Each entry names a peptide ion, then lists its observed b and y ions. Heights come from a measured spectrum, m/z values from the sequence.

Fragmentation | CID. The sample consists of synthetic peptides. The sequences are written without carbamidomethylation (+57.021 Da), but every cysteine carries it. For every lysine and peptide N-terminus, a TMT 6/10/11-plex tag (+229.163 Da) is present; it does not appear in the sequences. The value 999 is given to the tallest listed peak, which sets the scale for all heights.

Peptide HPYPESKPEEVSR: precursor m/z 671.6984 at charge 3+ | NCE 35
361.22 : 50 [y3+],
367.23 : 170 [b1+],
490.26 : 40 [y4+],
537.31 : 10 [y7++],
580.83 : 150 [y8++],
619.30 : 20 [y5+],
627.35 : 140 [b3+],
645.35 : 20 [y9++],
649.37 : 190 [b7++],
693.87 : 240 [y10++],
716.36 : 60 [y6+],
762.42 : 60 [b9++],
775.41 : 70 [y11++],
823.93 : 999 [y12++],
826.94 : 50 [b10++],
853.44 : 50 [b5+],
876.47 : 20 [b11++],
919.99 : 40 [b12++],
1386.74 : 20 [y10+]

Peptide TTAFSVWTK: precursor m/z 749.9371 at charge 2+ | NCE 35
331.22 : 190 [b1+],
376.28 : 350 [y1+],
432.27 : 230 [b2+],
477.32 : 539 [y2+],
503.30 : 400 [b3+],
584.83 : 10 [y8++],
650.37 : 500 [b4+],
663.40 : 999 [y3+],
737.40 : 400 [b5+],
762.47 : 280 [y4+],
836.47 : 539 [b6+],
849.50 : 609 [y5+],
996.57 : 519 [y6+],
1022.55 : 280 [b7+],
1067.61 : 250 [y7+],
1123.60 : 180 [b8+],
1168.66 : 370 [y8+]

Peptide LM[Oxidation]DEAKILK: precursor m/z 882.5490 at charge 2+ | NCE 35
343.25 : 120 [b1+],
376.28 : 500 [y1+],
480.35 : 40 [y4++],
489.36 : 350 [y2+],
490.29 : 80 [b2+],
515.87 : 180 [y5++],
580.39 : 849 [y6++],
581.83 : 60 [b6++],
602.44 : 190 [y3+],
605.32 : 599 [b3+],
637.91 : 90 [y7++],
638.37 : 110 [b7++],
694.91 : 300 [b8++],
711.43 : 110 [y8++],
734.36 : 150 [b4+],
805.40 : 390 [b5+],
959.70 : 140 [y4+],
1030.74 : 310 [y5+],
1159.78 : 999 [y6+],
1162.65 : 130 [b6+],
1274.81 : 130 [y7+],
1275.74 : 240 [b7+],
1388.82 : 240 [b8+],
1421.84 : 80 [y8+]

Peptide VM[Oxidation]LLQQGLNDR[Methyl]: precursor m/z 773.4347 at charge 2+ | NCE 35
304.16 : 60 [y2+],
329.24 : 410 [b1+],
418.20 : 50 [y3+],
476.27 : 230 [b2+],
531.29 : 40 [y4+],
588.31 : 330 [y5+],
589.36 : 290 [b3+],
609.32 : 10 [y10++],
702.44 : 579 [b4+],
716.37 : 280 [y6+],
830.50 : 370 [b5+],
844.43 : 509 [y7+],
957.51 : 410 [y8+],
958.56 : 420 [b6+],
1015.58 : 80 [b7+],
1070.60 : 430 [y9+],
1128.66 : 160 [b8+],
1217.63 : 450 [y10+],
1242.71 : 60 [b9+],
1357.73 : 999 [b10+]

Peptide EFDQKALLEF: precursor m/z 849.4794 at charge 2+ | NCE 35
359.21 : 40 [b1+],
506.28 : 20 [b2+],
521.30 : 10 [y4+],
539.33 : 20 [y7++],
553.82 : 70 [b5++],
589.33 : 230 [b6++],
596.84 : 30 [y8++],
621.31 : 390 [b3+],
645.88 : 500 [b7++],
670.38 : 30 [y9++],
702.42 : 539 [b8++],
749.37 : 50 [b4+],
766.94 : 999 [b9++],
949.59 : 20 [y6+],
1077.65 : 210 [y7+],
1106.62 : 20 [b5+],
1177.66 : 20 [b6+],
1192.68 : 20 [y8+],
1290.75 : 10 [b7+],
1339.75 : 40 [y9+]

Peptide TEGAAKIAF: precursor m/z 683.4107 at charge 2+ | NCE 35
331.22 : 50 [b1+],
453.78 : 20 [y7++],
460.26 : 120 [b2+],
508.81 : 400 [b6++],
517.28 : 50 [b3+],
518.31 : 100 [y8++],
565.35 : 559 [b7++],
588.32 : 70 [b4+],
600.87 : 999 [b8++],
659.36 : 70 [b5+],
707.47 : 50 [y4+],
778.50 : 50 [y5+],
849.54 : 30 [y6+],
906.56 : 170 [y7+],
1035.60 : 80 [y8+]

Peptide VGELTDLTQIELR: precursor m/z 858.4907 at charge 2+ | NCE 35
288.20 : 187 [y2+],
329.24 : 125 [b1+],
386.26 : 98 [b2+],
417.25 : 27 [y3+],
515.30 : 437 [b3+],
530.33 : 71 [y4+],
544.80 : 437 [y9++],
601.34 : 36 [y10++],
628.39 : 187 [b4+],
658.39 : 214 [y5+],
694.38 : 9 [y12++],
729.43 : 152 [b5+],
759.44 : 116 [y6+],
844.46 : 999 [b6+],
872.52 : 892 [y7+],
957.55 : 268 [b7+],
987.55 : 152 [y8+],
1058.59 : 116 [b8+],
1088.59 : 241 [y9+],
1186.65 : 170 [b9+],
1201.68 : 384 [y10+],
1299.74 : 116 [b10+],
1330.72 : 62 [y11+],
1387.74 : 410 [y12+],
1428.78 : 303 [b11+],
1541.86 : 80 [b12+]

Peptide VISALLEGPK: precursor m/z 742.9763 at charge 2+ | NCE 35
329.24 : 300 [b1+],
376.28 : 200 [y1+],
386.74 : 10 [y5++],
442.32 : 240 [b2+],
443.28 : 40 [y6++],
473.33 : 320 [y2+],
529.35 : 220 [b3+],
530.35 : 999 [y3+],
600.39 : 350 [b4+],
659.39 : 829 [y4+],
713.48 : 509 [b5+],
772.48 : 350 [y5+],
826.56 : 440 [b6+],
885.56 : 250 [y6+],
955.60 : 739 [b7+],
956.60 : 440 [y7+],
1012.62 : 200 [b8+],
1043.63 : 370 [y8+],
1109.68 : 30 [b9+],
1156.71 : 390 [y9+]